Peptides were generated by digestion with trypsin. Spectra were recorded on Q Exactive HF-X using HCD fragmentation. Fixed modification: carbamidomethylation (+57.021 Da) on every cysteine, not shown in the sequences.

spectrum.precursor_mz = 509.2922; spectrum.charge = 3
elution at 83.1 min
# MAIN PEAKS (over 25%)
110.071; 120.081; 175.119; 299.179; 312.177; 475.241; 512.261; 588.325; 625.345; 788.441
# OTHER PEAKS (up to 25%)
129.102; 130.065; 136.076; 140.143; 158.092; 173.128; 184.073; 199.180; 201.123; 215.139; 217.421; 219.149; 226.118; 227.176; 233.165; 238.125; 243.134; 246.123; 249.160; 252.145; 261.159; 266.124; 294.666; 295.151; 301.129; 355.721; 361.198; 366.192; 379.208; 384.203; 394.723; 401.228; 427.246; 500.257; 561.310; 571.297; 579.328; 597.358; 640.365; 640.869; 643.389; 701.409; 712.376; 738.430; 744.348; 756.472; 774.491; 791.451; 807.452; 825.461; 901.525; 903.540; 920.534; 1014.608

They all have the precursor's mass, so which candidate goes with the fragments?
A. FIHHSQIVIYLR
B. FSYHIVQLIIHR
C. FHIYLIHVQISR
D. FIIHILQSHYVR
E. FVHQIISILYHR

E, namely FVHQIISILYHR. Match counts for b and y ions: 2 for A, 2 for B, 1 for C, 2 for D and 17 for E.

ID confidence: 99%
Ion assignments:
- 475.241: y(3)
- 588.325: y(4)
- 788.441: y(6)
- 120.081: immonium F
- 625.345: b(5)
- 175.119: y(1)
- 512.261: b(4)
- 110.071: immonium H
- 312.177: y(2)
- 266.124: int HQ
- 807.452: b(7)-H2O
- 701.409: y(5)
- 384.203: b(3)
- 136.076: immonium Y
- 219.149: a(2)
- 173.128: int IS-CO
- 825.461: b(7)
- 294.666: y(4)²⁺
- 738.430: b(6)
- 199.180: int II-CO
- 379.208: int HQI
- 901.525: y(7)
- 201.123: int IS
- 1014.608: y(8)
- 920.534: b(8)-H2O
- 295.151: y(2)-NH3
- 640.869: y(10)²⁺ 13C
- 238.125: y(3)²⁺
- 427.246: y(10)³⁺
- 227.176: int II
- 158.092: y(1)-NH3
- 394.723: y(6)²⁺
- 640.365: y(10)²⁺
- 301.129: int YH
- 571.297: y(4)-NH3
- 366.192: b(3)-H2O